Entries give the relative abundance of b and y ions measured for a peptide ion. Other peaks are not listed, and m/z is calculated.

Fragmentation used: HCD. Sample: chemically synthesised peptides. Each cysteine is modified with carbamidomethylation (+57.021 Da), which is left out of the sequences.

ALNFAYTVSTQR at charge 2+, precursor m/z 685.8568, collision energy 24
```text
175.119, 3 y1
185.128, 11 b2
299.171, 35 b3
303.178, 3 y2
404.225, 3 y3
446.240, 18 b4
491.257, 36 y4
517.277, 18 b5
590.326, 25 y5
593.796, 8 y10^2+
680.340, 8 b6
691.373, 61 y6
854.437, 100 y7
925.474, 76 y8
1072.542, 24 y9
1186.585, 20 y10
```

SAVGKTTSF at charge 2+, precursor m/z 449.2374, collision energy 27
```text
159.076, 60 b2
166.086, 23 y1
253.118, 10 y2
258.145, 9 b3
315.166, 1 b4
354.166, 1 y3
366.698, 1 b8^2+
370.203, 28 y7^2+
405.721, 2 y8^2+
443.261, 2 b5
455.214, 3 y4
544.309, 2 b6
583.309, 8 y5
640.330, 100 y6
645.357, 5 b7
732.389, 7 b8
739.398, 82 y7
810.436, 3 y8
```

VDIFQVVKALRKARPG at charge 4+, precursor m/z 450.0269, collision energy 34
```text
165.100, 11 y3^2+
173.092, 3 y2
215.103, 12 b2
328.187, 1 b3
329.193, 1 y3
332.886, 1 y9^3+
342.717, 1 y6^2+
365.908, 1 y10^3+
398.931, 2 y11^3+
399.259, 2 y7^2+
400.230, 1 y4
434.777, 8 y8^2+
441.617, 4 y12^3+
475.255, 1 b4
490.305, 4 b13^3+
490.640, 26 y13^3+
498.825, 21 y9^2+
528.325, 9 y5
528.335, 9 y14^3+
548.359, 53 y10^2+
566.677, 13 y15^3+
597.893, 98 y11^2+
661.923, 100 y12^2+
735.457, 92 y13^2+
868.548, 1 y8
```

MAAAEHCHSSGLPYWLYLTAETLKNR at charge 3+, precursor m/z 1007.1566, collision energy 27
```text
175.119, 20 y1
454.679, 13 b8^2+
530.341, 16 y4
570.221, 16 b11^2+
626.763, 43 b12^2+
631.389, 20 y5
675.290, 20 b13^2+
756.822, 58 b14^2+
831.468, 45 y7
849.861, 46 b15^2+
884.475, 28 y14^2+
906.403, 79 b16^2+
932.516, 100 y8
987.935, 50 b17^2+
1044.477, 18 b18^2+
1045.600, 63 y9
1125.089, 22 y19^2+
1208.663, 67 y10
1252.520, 78 b12
1321.747, 45 y11
1507.827, 18 y12
```

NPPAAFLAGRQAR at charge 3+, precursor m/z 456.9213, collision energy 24
```text
175.119, 1 y1
212.103, 5 b2
309.156, 1 b3
329.691, 1 y6^2+
386.233, 1 y7^2+
459.767, 5 y8^2+
495.286, 10 y9^2+
530.316, 1 y4
530.804, 16 y10^2+
579.331, 100 y11^2+
587.337, 1 y5
627.857, 3 y12^2+
658.374, 1 y6
```

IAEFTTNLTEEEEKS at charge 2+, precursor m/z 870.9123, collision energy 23
```text
185.128, 86 b2
234.145, 38 y2
314.171, 100 b3
363.187, 26 y3
461.239, 33 b4
492.230, 30 y4
562.287, 22 b5
590.272, 2 y10^2+
621.273, 41 y5
640.796, 4 y11^2+
663.335, 8 b6
714.330, 20 y12^2+
750.315, 37 y6
777.378, 16 b7
778.852, 40 y13^2+
814.370, 17 y14^2+
818.391, 7 b14^2+
851.363, 93 y7
890.462, 26 b8
964.447, 39 y8
991.509, 7 b9
1078.490, 58 y9
1120.552, 9 b10
1179.538, 84 y10
1249.595, 8 b11
1280.585, 94 y11
1378.637, 6 b12
1427.654, 53 y12
1507.680, 10 b13
1556.696, 19 y13
1627.733, 10 y14
```

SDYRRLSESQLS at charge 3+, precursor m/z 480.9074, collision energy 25
```text
106.050, 12 y1
203.066, 1 b2
219.134, 4 y2
504.249, 3 b8^2+
547.765, 8 b9^2+
611.794, 100 b10^2+
668.336, 50 b11^2+
677.341, 1 y11^2+
```

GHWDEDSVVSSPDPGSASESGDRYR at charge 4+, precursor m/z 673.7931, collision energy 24
```text
175.119, 1 y1
195.088, 4 b2
381.167, 1 b3
414.151, 5 b7^2+
427.865, 6 y12^3+
463.686, 10 b8^2+
494.283, 2 y3
496.194, 2 b4
498.559, 32 y14^3+
513.220, 11 b9^2+
527.569, 11 y15^3+
556.736, 6 b10^2+
589.603, 3 y17^3+
592.768, 3 y11^2+
625.237, 1 b5
641.295, 97 y12^2+
698.808, 5 y13^2+
740.263, 5 b6
747.334, 100 y14^2+
790.850, 30 y15^2+
827.295, 24 b7
834.366, 100 y16^2+
883.901, 30 y17^2+
926.364, 46 b8
1025.432, 10 b9
1112.464, 2 b10
1199.496, 2 b11
```

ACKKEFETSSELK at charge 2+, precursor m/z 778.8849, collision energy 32
```text
147.113, 46 y1
232.075, 78 b2
260.197, 68 y2
360.170, 12 b3
389.239, 9 y3
476.271, 19 y4
488.265, 19 b4
497.737, 2 b8^2+
541.253, 3 b9^2+
563.304, 21 y5
584.769, 5 b10^2+
599.304, 19 y10^2+
617.308, 31 b5
649.290, 23 b11^2+
663.351, 60 y11^2+
664.351, 32 y6
705.832, 13 b12^2+
743.366, 33 y12^2+
764.376, 14 b6
793.394, 26 y7
893.419, 15 b7
940.462, 60 y8
994.466, 6 b8
1069.505, 100 y9
1081.498, 6 b9
1168.530, 5 b10
1197.600, 93 y10
1297.573, 28 b11
1325.695, 29 y11
1410.657, 13 b12
1485.725, 2 y12
```

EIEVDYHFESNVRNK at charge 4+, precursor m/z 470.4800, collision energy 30
```text
147.113, 16 y1
243.134, 9 b2
359.204, 14 y6^2+
377.528, 24 y9^3+
417.257, 12 y3
423.725, 7 y7^2+
431.883, 37 y10^3+
470.225, 73 y11^3+
497.259, 45 y8^2+
503.248, 31 y12^3+
516.325, 11 y4
540.255, 100 b13^3+
565.789, 66 y9^2+
630.368, 7 y5
647.320, 30 y10^2+
704.834, 55 y11^2+
717.400, 17 y6
754.368, 9 y12^2+
818.889, 2 y13^2+
846.443, 14 y7
993.511, 17 y8
```

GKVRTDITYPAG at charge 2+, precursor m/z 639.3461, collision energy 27
```text
147.076, 1 y2
186.124, 1 b2
244.129, 100 y3
285.192, 1 b3
385.730, 1 b7^2+
407.193, 9 y4
436.253, 2 b8^2+
441.293, 1 b4
508.240, 1 y5
517.785, 13 b9^2+
566.311, 12 b10^2+
601.830, 10 b11^2+
621.324, 1 y6
657.368, 4 b6
770.452, 5 b7
871.500, 10 b8
993.500, 1 y9
1034.563, 73 b9
1092.568, 1 y10
```